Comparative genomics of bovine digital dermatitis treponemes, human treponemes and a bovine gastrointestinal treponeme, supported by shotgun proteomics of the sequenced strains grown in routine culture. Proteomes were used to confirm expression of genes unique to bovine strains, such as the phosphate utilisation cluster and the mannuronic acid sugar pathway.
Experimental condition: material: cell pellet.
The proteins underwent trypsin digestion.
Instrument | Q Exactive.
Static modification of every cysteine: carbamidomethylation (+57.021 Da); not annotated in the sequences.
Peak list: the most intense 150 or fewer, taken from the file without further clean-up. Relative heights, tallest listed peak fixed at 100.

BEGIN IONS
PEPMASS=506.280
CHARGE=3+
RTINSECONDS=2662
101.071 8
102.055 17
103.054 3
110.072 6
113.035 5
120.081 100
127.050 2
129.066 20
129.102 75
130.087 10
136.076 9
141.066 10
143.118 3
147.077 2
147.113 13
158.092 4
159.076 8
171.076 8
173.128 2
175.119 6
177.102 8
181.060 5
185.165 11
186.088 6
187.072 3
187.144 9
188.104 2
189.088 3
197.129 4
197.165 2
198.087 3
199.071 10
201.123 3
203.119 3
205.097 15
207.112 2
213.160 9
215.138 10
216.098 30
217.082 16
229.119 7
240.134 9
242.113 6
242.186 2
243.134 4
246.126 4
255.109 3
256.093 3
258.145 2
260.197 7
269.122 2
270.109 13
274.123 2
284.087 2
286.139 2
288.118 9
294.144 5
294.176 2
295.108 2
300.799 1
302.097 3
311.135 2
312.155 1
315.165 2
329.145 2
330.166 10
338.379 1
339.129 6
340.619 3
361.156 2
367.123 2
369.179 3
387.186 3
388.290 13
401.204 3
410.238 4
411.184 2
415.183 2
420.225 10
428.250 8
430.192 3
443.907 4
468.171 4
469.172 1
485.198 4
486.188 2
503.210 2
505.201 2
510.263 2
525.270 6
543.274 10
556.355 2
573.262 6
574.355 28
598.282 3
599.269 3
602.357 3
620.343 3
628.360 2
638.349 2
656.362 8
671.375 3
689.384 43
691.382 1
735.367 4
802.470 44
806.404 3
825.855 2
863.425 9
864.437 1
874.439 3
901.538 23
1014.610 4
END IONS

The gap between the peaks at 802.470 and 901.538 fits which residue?
The match is valine (V): gap 99.068, residue mass 99.068.

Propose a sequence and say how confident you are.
{"TNASELVLDGEKLK": "secure"}

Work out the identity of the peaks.
129.102 → y1-H2O
802.470 → y7
689.384 → y6
216.098 → b2
574.355 → y5
901.538 → y8
102.055 → imm. E
270.109 → b3-NH3
388.290 → y3
147.113 → y1
199.071 → b2-NH3
130.087 → y1-NH3
330.166 → internal SEL
288.118 → internal ASE
428.250 → internal GEKL
260.197 → y2
1014.610 → y9
485.198 → b5-H2O
401.204 → internal ASEL
671.375 → y6-H2O
598.282 → b6-H2O
198.087 → b2-H2O
430.192 → internal DGEK
599.269 → b6-NH3
302.097 → internal DGE
242.186 → y2-H2O
503.210 → b5
188.104 → a2
284.087 → internal DGE-H2O
486.188 → b5-NH3
286.139 → internal LDG
269.122 → b3-H2O
315.165 → internal GEK
415.183 → internal LDGE
312.155 → internal SEL-H2O
Probably co-isolated: FGADSICIK (2+), giving b2 205.097, y3 420.225, y5 620.343, y6 735.367, y7 806.404, y8 863.425